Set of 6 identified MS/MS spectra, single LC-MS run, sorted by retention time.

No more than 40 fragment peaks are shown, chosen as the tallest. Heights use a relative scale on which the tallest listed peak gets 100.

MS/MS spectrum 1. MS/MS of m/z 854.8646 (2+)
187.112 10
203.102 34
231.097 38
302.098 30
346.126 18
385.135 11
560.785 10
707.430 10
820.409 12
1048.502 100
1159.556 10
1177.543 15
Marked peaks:
y7	820.409
y9 +PM	1048.502
y10 +E	1177.543
b2 +TE	231.097
b3 +D	346.126
b4-H2O	385.135
a2	203.102
internal EDG	302.098
Sequences that fit:
1) TEDGEEPMETDQVTK (90%)
Modifications: none; Theoretical neutral mass: 1707.7145 Da; Mass error: +0.1 ppm; Backbone bonds with an ion: 5 of 14

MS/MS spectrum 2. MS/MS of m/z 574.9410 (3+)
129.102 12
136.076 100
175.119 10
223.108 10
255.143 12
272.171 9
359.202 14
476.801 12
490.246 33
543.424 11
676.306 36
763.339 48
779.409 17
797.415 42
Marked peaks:
y1 +R	175.119
y2 +P	272.171
y3 +S	359.202
y4 +M	490.246
y6 +GE	676.306
y7 +S	763.339
b7	797.415
y2-NH3	255.143
b7-H2O	779.409
Imm-Y	136.076
Sequences that fit:
1) VRVPEESYSGEMSPR (99%)
Modifications: none; Theoretical neutral mass: 1721.8043 Da; Mass error: -1.8 ppm; Backbone bonds with an ion: 7 of 14

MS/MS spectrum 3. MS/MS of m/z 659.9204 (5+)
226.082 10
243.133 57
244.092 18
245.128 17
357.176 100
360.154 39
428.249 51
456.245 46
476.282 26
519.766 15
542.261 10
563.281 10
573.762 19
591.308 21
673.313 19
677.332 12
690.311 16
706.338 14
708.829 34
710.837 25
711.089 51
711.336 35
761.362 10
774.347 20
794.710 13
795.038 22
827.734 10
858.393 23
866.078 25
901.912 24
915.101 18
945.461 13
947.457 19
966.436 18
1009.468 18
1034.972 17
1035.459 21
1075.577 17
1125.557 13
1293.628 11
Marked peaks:
y5	476.282
y6 +D	591.308
y7 +D	706.338
y10 +GM[Oxidation]V	1009.468
y11²⁺ +H	573.762
y13²⁺ +AQ	673.313
y14²⁺ +A	708.829
y15²⁺ +M	774.347
y17²⁺ +PA	858.393
y18²⁺ +S	901.912
y19²⁺ +E	966.436
y20²⁺ +H	1034.972
y20³⁺	690.311
y23³⁺ +TVL	794.710
y24³⁺ +V	827.734
y25³⁺ +D	866.078
y26³⁺ +F	915.101
y27³⁺ +P	947.457
b2 +IE	243.133
b3 +N	357.176
b4 +V	456.245
y10-CH4SO	945.461
a4	428.249
internal EN-H2O	226.082
internal EN	244.092
internal PF	245.128
internal PFD	360.154
y23³⁺ 13C	795.038
Sequences that fit:
1) IENVPFDVTVLHESPAMAAQHGM[Oxidation]VDDGSGKK (99%)
Modifications: oxidation on M23; Theoretical neutral mass: 3294.5649 Da; Mass error: +0.2 ppm; Backbone bonds with an ion: 19 of 30

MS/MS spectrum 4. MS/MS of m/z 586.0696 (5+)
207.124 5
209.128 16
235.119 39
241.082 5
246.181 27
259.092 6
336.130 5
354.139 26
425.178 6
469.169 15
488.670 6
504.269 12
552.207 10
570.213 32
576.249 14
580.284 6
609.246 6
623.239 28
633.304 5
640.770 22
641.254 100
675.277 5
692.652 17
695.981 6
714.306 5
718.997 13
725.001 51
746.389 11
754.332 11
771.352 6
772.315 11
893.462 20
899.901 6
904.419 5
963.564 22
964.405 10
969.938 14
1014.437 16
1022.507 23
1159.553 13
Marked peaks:
y2 +VK	246.181
y4 +EE	504.269
y5 +E	633.304
y6 +L	746.389
y7 +F	893.462
y8 +E	1022.507
y9 +H	1159.553
y9²⁺	580.284
y14²⁺	904.419
y15²⁺ +M	969.938
y16³⁺ +H	692.652
y17³⁺ +P	725.001
b7	754.332
internal TDH-H2O	336.130
internal TDH	354.139
internal ATDH	425.178
internal DHTD	469.169
internal PHMQD	609.246
Sequences that fit:
1) IATDHTDPHMQDYLEHEFLEEEVK (90%)
Modifications: none; Theoretical neutral mass: 2925.3127 Da; Mass error: -0.4 ppm; Backbone bonds with an ion: 11 of 23

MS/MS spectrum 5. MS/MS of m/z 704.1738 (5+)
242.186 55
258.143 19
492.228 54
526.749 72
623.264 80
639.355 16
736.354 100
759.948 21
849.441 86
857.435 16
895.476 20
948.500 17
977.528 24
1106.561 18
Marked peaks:
y4	492.228
y5 +M	623.264
y6 +I	736.354
y7 +L	849.441
y8 +V	948.500
y10 +SA	1106.561
b2 +LK	242.186
b15²⁺	759.948
b19²⁺	977.528
y2-H2O	258.143
b18-NH3²⁺	895.476
Sequences that fit:
1) LKPAFIKPHGSVTAANSSFLTDGASAVLIMSEEK (90%)
Modifications: none; Theoretical neutral mass: 3515.8334 Da; Mass error: -0.2 ppm; Backbone bonds with an ion: 9 of 33

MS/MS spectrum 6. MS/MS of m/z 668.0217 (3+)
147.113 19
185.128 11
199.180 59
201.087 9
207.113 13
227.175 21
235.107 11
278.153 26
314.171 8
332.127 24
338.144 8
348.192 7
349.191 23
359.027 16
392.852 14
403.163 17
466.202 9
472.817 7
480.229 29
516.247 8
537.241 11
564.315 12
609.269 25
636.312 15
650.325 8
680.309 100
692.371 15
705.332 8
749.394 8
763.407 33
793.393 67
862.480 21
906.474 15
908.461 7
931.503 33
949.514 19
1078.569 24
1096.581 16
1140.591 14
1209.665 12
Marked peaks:
y1 +K	147.113
y2 +M	278.153
y3 +A	349.191
y4 +M	480.229
y5 +E	609.269
y6 +A	680.309
y7 +L	793.393
y8 +L	906.474
y10 +SF	1140.591
b2 +LI	227.175
b5 +AEH	564.315
b6 +Q	692.371
b7 +A	763.407
b8 +V	862.480
b9 +S	949.514
b10 +F	1096.581
b11 +L	1209.665
b9-H2O	931.503
b10-H2O	1078.569
a2	199.180
internal IA	185.128
internal AE	201.087
internal SF-CO	207.113
internal SF	235.107
internal IAE	314.171
internal AEM	332.127
internal AEH	338.144
internal SFL	348.192
internal AEMA	403.163
internal AEHQ	466.202
Sequences that fit:
1) LIAEHQAVSFLLAEMAMK (99%)
Modifications: none; Theoretical neutral mass: 2001.0427 Da; Mass error: +0.3 ppm; Backbone bonds with an ion: 14 of 17

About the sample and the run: Organism of origin: Xenopus laevis. Proteins trypsin-digested overnight, desalted on ZipTip C18; nanoLC (50 cm PepMap C18, 98 min gradient) on Q Exactive Plus, full scan 70,000 resolution, HCD Top20 data-dependent MS/MS. The peptides result from digestion with trypsin. Spectra were acquired on Q Exactive Plus.